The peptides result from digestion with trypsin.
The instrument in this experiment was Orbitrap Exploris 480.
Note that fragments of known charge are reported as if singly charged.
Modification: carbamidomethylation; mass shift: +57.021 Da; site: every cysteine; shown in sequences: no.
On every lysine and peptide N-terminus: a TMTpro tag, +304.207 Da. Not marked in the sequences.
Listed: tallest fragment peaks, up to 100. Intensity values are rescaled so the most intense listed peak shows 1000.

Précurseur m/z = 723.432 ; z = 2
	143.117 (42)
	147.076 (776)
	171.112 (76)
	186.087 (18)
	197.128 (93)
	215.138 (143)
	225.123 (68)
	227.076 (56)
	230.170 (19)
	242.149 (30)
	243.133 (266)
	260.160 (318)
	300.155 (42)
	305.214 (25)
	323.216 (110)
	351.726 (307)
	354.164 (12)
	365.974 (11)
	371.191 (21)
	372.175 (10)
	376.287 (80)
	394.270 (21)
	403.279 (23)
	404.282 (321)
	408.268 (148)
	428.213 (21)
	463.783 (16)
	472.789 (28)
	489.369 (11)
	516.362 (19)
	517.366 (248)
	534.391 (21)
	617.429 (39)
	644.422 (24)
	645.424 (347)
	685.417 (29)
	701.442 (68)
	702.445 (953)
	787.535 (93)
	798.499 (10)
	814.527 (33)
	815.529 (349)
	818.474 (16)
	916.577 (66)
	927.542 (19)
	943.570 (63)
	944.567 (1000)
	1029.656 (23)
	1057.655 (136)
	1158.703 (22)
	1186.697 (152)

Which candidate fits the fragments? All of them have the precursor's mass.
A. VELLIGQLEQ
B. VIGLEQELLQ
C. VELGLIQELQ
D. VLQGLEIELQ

D
Series b and y, matched ions: 3 for A, 6 for B, 5 for C and 10 for D.

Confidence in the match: 0.99
Peak identities: b6 at 944.57; b4 at 702.45; y1 at 147.08; b5 at 815.53; b3 at 645.42; b1 at 404.28; y2 at 260.16; y2-NH3 at 243.13; b2 at 517.37; b8 at 1186.70; b7 at 1057.66; a5 at 787.54; a1 at 376.29; int GL at 171.11; a6 at 916.58; int GLE at 300.16; int GL-CO at 143.12; a3 at 617.43; y2-H2O at 242.15; b4-NH3 at 685.42; cleaved tag at 305.21; a7 at 1029.66; a8 at 1158.70; y3-H2O at 371.19; int QGLE at 428.21; b6-NH3 at 927.54; int QG at 186.09; a2 at 489.37; y3-NH3 at 372.18; b5-NH3 at 798.50